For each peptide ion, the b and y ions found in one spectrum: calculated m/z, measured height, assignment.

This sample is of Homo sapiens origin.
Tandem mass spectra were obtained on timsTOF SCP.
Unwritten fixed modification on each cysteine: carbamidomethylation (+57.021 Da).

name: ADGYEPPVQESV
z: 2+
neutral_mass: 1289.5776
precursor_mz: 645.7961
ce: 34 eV
peak_list:
  334.1609: 445  # y3
  536.1987: 129  # b5
  561.2878: 606  # y5
  633.2515: 999  # b6
  658.3406: 387  # y6
  730.3043: 561  # b7
  755.3934: 728  # y7
  829.3727: 129  # b8
  957.4312: 335  # b9
  1086.4739: 277  # b10
  1104.5208: 84  # y10

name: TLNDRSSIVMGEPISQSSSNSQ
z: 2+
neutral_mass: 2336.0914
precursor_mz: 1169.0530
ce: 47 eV
peak_list:
  435.1834: 433  # y4
  522.2155: 608  # y5
  609.2474: 839  # y6
  687.3420: 566  # b6
  737.3060: 768  # y7
  774.3741: 922  # b7
  824.3381: 538  # y8
  887.4581: 629  # b8
  937.4221: 726  # y9
  986.5266: 999  # b9
  1034.4749: 447  # y10
  1117.5670: 566  # b10
  1163.5175: 377  # y11
  1351.5795: 531  # y13
  1450.6478: 447  # y14

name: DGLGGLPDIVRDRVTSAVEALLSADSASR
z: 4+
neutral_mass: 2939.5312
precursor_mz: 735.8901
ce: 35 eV
peak_list:
  420.2201: 530  # y4
  513.2667: 848  # b6
  535.2471: 659  # y5
  606.2842: 454  # y6
  693.3162: 825  # y7
  739.3783: 144  # y15^2
  806.4003: 598  # y8
  826.4418: 659  # b16^2
  976.0158: 999  # b19^2
  1011.5344: 749  # b20^2
  1068.0764: 954  # b21^2
  1119.5641: 416  # y11

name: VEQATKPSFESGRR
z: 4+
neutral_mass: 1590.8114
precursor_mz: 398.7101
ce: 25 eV
peak_list:
  238.1404: 190  # y4^2
  357.1768: 104  # b3
  376.1959: 116  # y6^2
  388.2415: 153  # y3
  419.7119: 324  # y7^2
  468.2383: 999  # y8^2
  475.2736: 151  # y4
  529.2617: 100  # b5
  532.2858: 267  # y9^2
  582.8096: 206  # y10^2
  604.3162: 25  # y5
  618.3282: 119  # y11^2
  682.3575: 139  # y12^2
  751.3846: 79  # y6
  838.4166: 143  # y7
  935.4694: 65  # y8

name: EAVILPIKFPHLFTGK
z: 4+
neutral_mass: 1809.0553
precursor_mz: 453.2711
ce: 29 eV
peak_list:
  300.1554: 420  # b3
  305.1819: 999  # y3
  400.2267: 853  # y7^2
  452.2504: 623  # y4
  537.8083: 445  # y9^2
  565.3344: 554  # y5
  594.3504: 445  # y10^2
  642.8768: 535  # y11^2
  702.3933: 643  # y6
  799.4461: 426  # y7
  946.5145: 445  # y8
  1074.6095: 439  # y9

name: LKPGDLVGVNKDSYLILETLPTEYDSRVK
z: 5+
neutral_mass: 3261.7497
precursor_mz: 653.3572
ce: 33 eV
peak_list:
  489.3144: 921  # y4
  511.2875: 999  # b5
  547.7775: 77  # y9^2
  604.3195: 879  # y10^2
  604.3413: 594  # y5
  654.8433: 258  # y11^2
  719.3646: 672  # y12^2
  723.4399: 844  # b7
  743.8986: 86  # b14^2
  767.4046: 930  # y6
  775.9067: 706  # y13^2
  800.4407: 508  # b15^2
  856.9827: 698  # b16^2
  896.4472: 663  # y7
  997.4949: 534  # y8
  1094.5476: 353  # y9

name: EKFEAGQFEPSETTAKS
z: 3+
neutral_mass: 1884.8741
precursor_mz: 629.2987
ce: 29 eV
peak_list:
  395.6901: 438  # b7^2
  405.2133: 332  # b3
  406.2296: 259  # y4
  410.7060: 999  # y8^2
  469.2243: 278  # b8^2
  475.2273: 316  # y9^2
  507.2773: 264  # y5
  533.7457: 256  # b9^2
  534.2559: 300  # b4
  548.7615: 204  # y10^2
  605.2930: 381  # b5
  636.3199: 131  # y6
  662.3144: 210  # b6
  723.3519: 174  # y7
  741.3414: 253  # y14^2
  790.3730: 103  # b7
  791.3570: 302  # b14^2
  820.4047: 427  # y8
  937.4414: 256  # b8
  949.4473: 98  # y9
  1066.4840: 191  # b9
  1096.5157: 169  # y10